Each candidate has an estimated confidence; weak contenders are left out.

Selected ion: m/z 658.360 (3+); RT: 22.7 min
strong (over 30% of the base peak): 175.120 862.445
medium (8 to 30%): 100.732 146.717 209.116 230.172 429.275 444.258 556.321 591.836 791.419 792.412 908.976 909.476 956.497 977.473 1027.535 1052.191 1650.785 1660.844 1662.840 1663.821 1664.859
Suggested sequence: (+304.21)-K(+304.21)GSDDAPYSPTAR
Conf.: probable, 90%
PTMs: a TMTpro tag on the N-terminus and a TMTpro tag on K1
Chemical formula: C73[13C]14H139N19[15N]4O28
Monoisotopic mass: 1972.0511 Da
Cleavages seen: 5 of 12
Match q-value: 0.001
From protein: Lysine-specific demethylase PHF2 (Phf2, Q9WTU0)
Residues: 891-903
Organism: Mus musculus
Observed mass: 1972.058 Da
Order taken from the database: K1-D4, P7-S9, P10-A12
Peaks accounted for:
175.120,y1+
444.258,y4+
556.321,b5++
591.836,b6++
862.445,y8+
977.473,y9+

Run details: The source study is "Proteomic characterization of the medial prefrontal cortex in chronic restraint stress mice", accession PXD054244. The material is from Mus musculus. The sample: material: medial prefrontal cortex. Digested with trypsin. Instrument of acquisition: Orbitrap Fusion Lumos.